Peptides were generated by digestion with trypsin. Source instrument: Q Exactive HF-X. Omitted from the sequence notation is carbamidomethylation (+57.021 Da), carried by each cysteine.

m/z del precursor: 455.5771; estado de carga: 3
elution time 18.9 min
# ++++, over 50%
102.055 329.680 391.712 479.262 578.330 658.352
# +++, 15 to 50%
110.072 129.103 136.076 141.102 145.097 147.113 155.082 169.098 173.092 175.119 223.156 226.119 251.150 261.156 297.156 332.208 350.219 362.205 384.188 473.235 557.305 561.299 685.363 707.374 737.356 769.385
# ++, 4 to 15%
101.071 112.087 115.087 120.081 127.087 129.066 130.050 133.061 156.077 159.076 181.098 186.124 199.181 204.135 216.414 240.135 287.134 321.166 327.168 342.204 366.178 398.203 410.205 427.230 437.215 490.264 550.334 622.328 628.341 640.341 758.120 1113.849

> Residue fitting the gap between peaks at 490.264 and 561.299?
Gap of 71.035 observed, consistent with residue mass 71.037 for alanine (A).

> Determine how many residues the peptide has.
A total of 13 residues.

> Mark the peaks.
imm. Q at 101.071 | imm. E at 102.055 | imm. H at 110.072 | y1-H2O at 129.103 | internal-PA-CO at 141.102 | y1 at 147.113 | internal-TG at 159.076 | internal-PA at 169.098 | y4-NH3^2 at 173.092 | y2-H2O at 186.124 | y2 at 204.135 | a2 at 223.156 | b4^2 at 240.135 | b2 at 251.150 | y3 at 261.156 | internal-QTG at 287.134 | internal-PAQ at 297.156 | y7-NH3^2 at 321.166 | y7^2 at 329.680 | b3-H2O at 332.208 | internal-LVE at 342.204 | b3 at 350.219 | y4 at 362.205 | internal-PAQT at 398.203 | y5-NH3 at 473.235 | b4 at 479.262 | y5 at 490.264 | a5 at 550.334 | y6 at 561.299 | b5 at 578.330 | y7-H2O at 640.341 | y7 at 658.352 | b6 at 707.374 | y8-H2O at 769.385

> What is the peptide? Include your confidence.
{"HLVEVEPAQTGGK": "99%"}
Probably co-isolated: GAPGAPGLDR/2 at m/z 455.74, with b2 at 129.066 | y1 at 175.119 | b3 at 226.119 | y5 at 557.305 | y6 at 628.341 | y7 at 685.363